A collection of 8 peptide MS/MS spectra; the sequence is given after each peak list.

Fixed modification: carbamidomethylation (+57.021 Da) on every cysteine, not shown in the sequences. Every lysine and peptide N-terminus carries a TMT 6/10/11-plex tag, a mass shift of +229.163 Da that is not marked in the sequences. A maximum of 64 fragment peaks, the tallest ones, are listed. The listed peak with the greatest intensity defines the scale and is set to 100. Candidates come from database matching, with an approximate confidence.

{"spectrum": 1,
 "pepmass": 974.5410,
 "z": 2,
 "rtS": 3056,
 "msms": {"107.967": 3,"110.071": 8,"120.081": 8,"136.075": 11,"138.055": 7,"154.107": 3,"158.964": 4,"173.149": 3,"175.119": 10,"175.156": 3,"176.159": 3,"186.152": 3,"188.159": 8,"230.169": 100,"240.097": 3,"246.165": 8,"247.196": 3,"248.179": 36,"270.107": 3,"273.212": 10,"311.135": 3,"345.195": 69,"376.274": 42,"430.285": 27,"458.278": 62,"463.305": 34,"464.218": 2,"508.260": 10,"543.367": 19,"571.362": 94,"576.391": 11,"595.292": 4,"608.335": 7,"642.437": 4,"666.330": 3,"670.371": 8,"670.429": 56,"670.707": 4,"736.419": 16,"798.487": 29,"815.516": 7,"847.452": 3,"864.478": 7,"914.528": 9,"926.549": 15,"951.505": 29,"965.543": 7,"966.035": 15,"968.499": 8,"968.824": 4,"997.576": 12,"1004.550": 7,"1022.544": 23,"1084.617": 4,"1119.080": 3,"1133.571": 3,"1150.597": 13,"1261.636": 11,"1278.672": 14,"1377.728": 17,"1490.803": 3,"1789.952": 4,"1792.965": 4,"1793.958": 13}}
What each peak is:
mz,ion
376.274,y1
463.305,y2
576.391,y3
736.419,y4
864.478,y5
951.505,y6
1022.544,y7
1150.597,y8
1278.672,y9
1377.728,y10
1490.803,y11
345.195,b1
458.278,b2
571.362,b3
670.429,b4
798.487,b5
926.549,b6
997.576,b7
1084.617,b8
847.452,y5-NH3
1133.571,y8-NH3
1261.636,y9-NH3
430.285,a2
543.367,a3
642.437,a4
965.543,precursor-H2O++
966.035,precursor-NH3++
230.169,tag ion
Matches: {"DLLVQQASQCLSK": "90%"}
Modified residues: only the fixed ones | Molecular formula: C78[13C]8H148N20[15N]2O26S | Bond coverage: 12 of 12

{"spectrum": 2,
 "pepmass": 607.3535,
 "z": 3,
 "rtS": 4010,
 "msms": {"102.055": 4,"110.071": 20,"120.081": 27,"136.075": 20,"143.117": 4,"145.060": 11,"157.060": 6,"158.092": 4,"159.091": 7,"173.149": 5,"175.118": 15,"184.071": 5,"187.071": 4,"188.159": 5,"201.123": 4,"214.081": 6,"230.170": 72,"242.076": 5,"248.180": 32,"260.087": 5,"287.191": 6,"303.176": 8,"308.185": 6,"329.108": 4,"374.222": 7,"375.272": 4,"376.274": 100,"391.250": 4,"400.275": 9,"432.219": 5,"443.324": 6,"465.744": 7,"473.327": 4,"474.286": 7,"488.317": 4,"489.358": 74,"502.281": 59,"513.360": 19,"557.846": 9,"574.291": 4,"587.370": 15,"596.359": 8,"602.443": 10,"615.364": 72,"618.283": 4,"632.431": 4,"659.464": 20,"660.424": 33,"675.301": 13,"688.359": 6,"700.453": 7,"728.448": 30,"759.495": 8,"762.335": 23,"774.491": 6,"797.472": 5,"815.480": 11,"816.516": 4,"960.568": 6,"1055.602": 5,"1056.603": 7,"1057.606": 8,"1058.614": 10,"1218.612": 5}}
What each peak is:
mz,ion
376.274,y1
489.358,y2
602.443,y3
659.464,y4
774.491,y5
287.191,b1
374.222,b2
502.281,b3
615.364,b4
728.448,b5
815.480,b6
1218.612,b11
797.472,b6-H2O
474.286,a3
587.370,a4
700.453,a5
145.060,internal SG
201.123,internal LS
242.076,internal GSD-H2O
260.087,internal GSD
230.170,tag ion
Matches: {"GSQLLSSGSDGLLK": "99%"}
Modified residues: only the fixed ones | Molecular formula: C73[13C]8H140N18[15N]2O26 | Bond coverage: 11 of 13

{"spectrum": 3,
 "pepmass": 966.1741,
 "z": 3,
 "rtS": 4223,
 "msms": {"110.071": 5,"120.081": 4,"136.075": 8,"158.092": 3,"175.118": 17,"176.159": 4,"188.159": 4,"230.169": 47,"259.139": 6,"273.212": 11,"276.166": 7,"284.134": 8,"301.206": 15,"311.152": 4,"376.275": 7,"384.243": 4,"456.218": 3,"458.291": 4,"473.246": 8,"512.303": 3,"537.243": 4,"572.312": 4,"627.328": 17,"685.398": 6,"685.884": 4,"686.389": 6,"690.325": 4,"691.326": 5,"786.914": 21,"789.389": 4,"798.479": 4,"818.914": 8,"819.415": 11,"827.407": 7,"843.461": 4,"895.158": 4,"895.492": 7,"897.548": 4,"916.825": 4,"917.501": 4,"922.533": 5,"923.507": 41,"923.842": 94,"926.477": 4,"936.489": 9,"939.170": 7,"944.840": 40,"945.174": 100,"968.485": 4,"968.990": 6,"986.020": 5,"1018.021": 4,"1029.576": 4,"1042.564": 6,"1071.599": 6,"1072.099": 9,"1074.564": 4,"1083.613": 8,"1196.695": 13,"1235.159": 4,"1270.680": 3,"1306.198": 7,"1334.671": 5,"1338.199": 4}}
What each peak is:
mz,ion
175.118,y1
276.166,y2
537.243,y5
301.206,b1
691.326,b4
818.914,b11++
968.485,b14++
1018.021,b15++
1074.564,b16++
158.092,y1-NH3
259.139,y2-NH3
473.246,y5-CH4SO
572.312,y6-CH4SO
685.398,y7-CH4SO
798.479,y8-CH4SO
897.548,y9-CH4SO
1083.613,y11-CH4SO
1196.695,y12-CH4SO
384.243,b2-CH4SO
512.303,b3-CH4SO
627.328,b4-CH4SO
827.407,b6-CH4SO
926.477,b7-CH4SO
273.212,a1
944.840,precursor-CH4SO+++
230.169,tag ion
819.415,b11++ iso1
945.174,precursor-CH4SO+++ iso1
968.990,b14++ iso1
Matches: {"AM(+15.99)QDAEVSKSDIGEVILVGGM(+15.99)TR": "90%"}
Modified residues: oxidation on M2 and oxidation on M21 | Molecular formula: C116[13C]8H212N30[15N]2O42S2 | Bond coverage: 9 of 22

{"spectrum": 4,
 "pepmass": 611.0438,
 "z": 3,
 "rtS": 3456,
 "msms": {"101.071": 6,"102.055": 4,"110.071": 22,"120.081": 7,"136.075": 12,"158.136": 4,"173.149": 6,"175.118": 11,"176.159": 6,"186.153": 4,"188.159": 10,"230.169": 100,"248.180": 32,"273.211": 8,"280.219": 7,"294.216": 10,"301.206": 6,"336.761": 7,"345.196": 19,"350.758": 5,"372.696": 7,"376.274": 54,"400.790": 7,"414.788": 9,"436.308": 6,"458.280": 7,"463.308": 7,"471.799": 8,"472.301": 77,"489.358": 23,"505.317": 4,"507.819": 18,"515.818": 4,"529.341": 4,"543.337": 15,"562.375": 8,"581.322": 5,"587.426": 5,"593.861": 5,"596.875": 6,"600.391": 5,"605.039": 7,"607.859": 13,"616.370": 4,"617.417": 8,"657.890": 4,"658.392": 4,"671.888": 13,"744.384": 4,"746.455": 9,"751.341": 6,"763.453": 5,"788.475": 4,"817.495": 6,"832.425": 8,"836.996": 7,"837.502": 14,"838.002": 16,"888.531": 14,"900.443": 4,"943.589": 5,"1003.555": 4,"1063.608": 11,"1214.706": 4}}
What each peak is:
mz,ion
376.274,y1
489.358,y2
617.417,y3
746.455,y4
817.495,y5
888.531,y6
1003.555,y7
587.426,b1
294.216,b1++
350.758,b2++
414.788,b3++
943.589,b4
472.301,b4++
507.819,b5++
543.337,b6++
1214.706,b7
607.859,b7++
671.888,b8++
600.391,y3-NH3
605.039,precursor-H2O+++
101.071,imm(Q)
102.055,imm(E)
230.169,tag ion
Matches: {"KLQDAAEQLK": "99%"}
Modified residues: only the fixed ones | Molecular formula: C73[13C]12H146N17[15N]3O23 | Bond coverage: 9 of 9

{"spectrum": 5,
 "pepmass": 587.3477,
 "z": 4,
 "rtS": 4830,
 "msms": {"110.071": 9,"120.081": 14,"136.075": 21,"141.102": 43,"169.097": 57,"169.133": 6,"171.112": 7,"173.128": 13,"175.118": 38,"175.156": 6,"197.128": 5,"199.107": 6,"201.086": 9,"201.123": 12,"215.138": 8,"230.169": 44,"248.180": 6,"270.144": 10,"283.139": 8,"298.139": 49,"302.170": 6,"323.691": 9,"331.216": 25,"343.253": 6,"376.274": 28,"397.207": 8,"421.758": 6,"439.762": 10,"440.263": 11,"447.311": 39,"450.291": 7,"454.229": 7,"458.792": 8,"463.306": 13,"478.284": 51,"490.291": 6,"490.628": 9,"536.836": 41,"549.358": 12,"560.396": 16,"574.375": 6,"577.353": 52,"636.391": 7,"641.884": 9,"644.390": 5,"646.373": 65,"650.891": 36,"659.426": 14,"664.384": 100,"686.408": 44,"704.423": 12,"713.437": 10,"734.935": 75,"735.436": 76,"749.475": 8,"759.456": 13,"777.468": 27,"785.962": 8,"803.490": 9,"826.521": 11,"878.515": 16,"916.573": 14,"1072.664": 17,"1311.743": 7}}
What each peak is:
mz,ion
175.118,y1
704.423,y4
803.490,y5
916.573,y6
458.792,y6++
1072.664,y8
536.836,y8++
650.891,y10++
686.408,y11++
734.935,y12++
490.291,y12+++
331.216,b1
478.284,b2
577.353,b3
664.384,b4
777.468,b5
878.515,b6
641.884,y10-H2O++
646.373,b4-H2O
759.456,b5-H2O
450.291,a2
549.358,a3
636.391,a4
749.475,a5
141.102,internal PA-CO
169.097,internal PA
171.112,internal TP-CO
173.128,internal SI-CO
197.128,internal IT-H2O
199.107,internal TP
201.086,internal AE
201.123,internal SI
215.138,internal IT
270.144,internal TPA
298.139,internal PAE
302.170,internal SIT
397.207,internal PAEV
454.229,internal PAEVG
120.081,imm(F)
230.169,tag ion
490.628,y12+++ iso1
735.436,y12++ iso1
Matches: {"TFVSITPAEVGVLVGKDR": "99%"}
Modified residues: only the fixed ones | Molecular formula: C101[13C]8H182N24[15N]2O30 | Bond coverage: 13 of 17

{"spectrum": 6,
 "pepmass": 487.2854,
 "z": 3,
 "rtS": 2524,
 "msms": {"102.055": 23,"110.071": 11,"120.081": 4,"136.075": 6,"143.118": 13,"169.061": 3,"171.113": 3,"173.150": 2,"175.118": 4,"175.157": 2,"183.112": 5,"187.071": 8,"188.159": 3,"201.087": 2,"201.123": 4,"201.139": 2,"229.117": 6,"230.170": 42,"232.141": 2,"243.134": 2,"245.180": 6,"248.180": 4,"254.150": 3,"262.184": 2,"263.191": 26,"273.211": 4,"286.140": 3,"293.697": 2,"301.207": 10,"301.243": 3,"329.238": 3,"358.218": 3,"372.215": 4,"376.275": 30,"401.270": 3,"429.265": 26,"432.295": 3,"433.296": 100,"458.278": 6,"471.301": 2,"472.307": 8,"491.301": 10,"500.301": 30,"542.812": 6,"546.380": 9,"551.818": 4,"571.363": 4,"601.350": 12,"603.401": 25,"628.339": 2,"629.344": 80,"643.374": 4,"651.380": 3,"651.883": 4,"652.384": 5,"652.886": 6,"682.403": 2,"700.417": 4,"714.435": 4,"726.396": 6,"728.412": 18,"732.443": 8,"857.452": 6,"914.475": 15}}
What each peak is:
mz,ion
376.275,y1
433.296,y2
546.380,y3
603.401,y4
732.443,y5
301.207,b1
429.265,b2
500.301,b3
629.344,b4
728.412,b5
857.452,b6
914.475,b7
714.435,y5-H2O
273.211,a1
401.270,a2
472.307,a3
601.350,a4
700.417,a5
143.118,internal GL-CO
169.061,internal EG-H2O
171.113,internal GL
187.071,internal EG
201.087,internal AE
201.123,internal EV-CO
229.117,internal EV
286.140,internal VEG
102.055,imm(E)
230.170,tag ion
Matches: {"AQAEVEGLGK": "99%"}
Modified residues: only the fixed ones | Molecular formula: C58[13C]8H112N14[15N]2O20 | Bond coverage: 9 of 9

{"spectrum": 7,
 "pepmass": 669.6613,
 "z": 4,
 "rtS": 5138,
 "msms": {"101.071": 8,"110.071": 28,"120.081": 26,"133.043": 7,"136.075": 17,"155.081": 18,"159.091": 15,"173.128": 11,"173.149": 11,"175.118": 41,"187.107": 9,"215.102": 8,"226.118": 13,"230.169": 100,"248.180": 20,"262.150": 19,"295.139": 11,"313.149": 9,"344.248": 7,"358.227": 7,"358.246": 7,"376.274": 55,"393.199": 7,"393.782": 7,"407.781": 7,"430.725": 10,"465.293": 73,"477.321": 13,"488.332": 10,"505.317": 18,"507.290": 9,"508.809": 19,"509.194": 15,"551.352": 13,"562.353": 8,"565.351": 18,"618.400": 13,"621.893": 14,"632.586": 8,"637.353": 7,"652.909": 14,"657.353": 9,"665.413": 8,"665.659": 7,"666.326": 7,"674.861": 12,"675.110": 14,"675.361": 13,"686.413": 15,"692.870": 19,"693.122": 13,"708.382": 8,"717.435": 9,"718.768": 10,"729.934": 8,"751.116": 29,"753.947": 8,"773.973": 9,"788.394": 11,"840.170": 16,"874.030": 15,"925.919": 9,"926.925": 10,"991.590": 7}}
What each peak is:
mz,ion
376.274,y1
505.317,y2
618.400,y3
488.332,y4++
652.909,y7++
717.435,y8++
773.973,y9++
874.030,y11++
358.227,b1
358.246,b2++
407.781,b3++
465.293,b4++
508.809,b5++
565.351,b6++
621.893,b7++
686.413,b8++
729.934,b9++
101.071,imm(Q)
230.169,tag ion
Matches: {"QKVDSLLESLEKIEK": "99%"}
Modified residues: only the fixed ones | Molecular formula: C109[13C]16H215N23[15N]4O35 | Bond coverage: 13 of 14

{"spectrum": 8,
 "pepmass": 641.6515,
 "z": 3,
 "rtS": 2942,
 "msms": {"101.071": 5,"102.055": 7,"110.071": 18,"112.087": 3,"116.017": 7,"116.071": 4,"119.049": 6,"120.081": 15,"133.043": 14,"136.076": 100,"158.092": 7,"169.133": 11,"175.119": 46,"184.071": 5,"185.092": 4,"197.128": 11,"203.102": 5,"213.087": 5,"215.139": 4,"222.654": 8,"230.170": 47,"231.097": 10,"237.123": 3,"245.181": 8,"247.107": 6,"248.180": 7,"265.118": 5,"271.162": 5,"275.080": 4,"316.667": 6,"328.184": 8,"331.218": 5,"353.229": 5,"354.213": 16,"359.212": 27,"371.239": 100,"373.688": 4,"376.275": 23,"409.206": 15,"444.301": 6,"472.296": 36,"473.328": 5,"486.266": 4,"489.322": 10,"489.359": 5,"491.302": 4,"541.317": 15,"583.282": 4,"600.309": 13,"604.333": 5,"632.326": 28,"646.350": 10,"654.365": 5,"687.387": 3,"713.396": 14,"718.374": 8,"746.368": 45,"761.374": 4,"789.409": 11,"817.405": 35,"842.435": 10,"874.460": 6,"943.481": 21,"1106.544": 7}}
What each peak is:
mz,ion
175.119,y1
371.239,y3
486.266,y4
600.309,y5
713.396,y6
842.435,y7
943.481,y8
1106.544,y9
359.212,b1
472.296,b2
632.326,b3
746.368,b4
817.405,b5
158.092,y1-NH3
353.229,y3-H2O
354.213,y3-NH3
583.282,y5-NH3
331.218,a1
444.301,a2
604.333,a3
718.374,a4
789.409,a5
169.133,internal PV-CO
185.092,internal DP-CO
197.128,internal PV
203.102,internal TE-CO
213.087,internal DP
231.097,internal TE
237.123,internal YT-CO
247.107,internal YT-H2O
265.118,internal YT
275.080,internal CN
102.055,imm(E)
112.087,imm(R-NH3)
133.043,imm(C(cam))
136.076,imm(Y)
230.170,tag ion
Matches: {"EICNAYTELNDPVR": "99%"}
Modified residues: only the fixed ones | Molecular formula: C79[13C]4H132N21[15N]O28S | Bond coverage: 12 of 13

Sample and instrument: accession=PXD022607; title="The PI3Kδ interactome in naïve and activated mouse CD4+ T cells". Sample origin: Mus musculus. Sample details: material: CD4+ T cell blasts; extract: streptavidin affinity purification; mixed: p110δ-AviTag vs control pull-down, unstimulated vs TCR-stimulated. The proteins were cleaved with trypsin. Spectra were recorded on Q Exactive Plus using HCD fragmentation.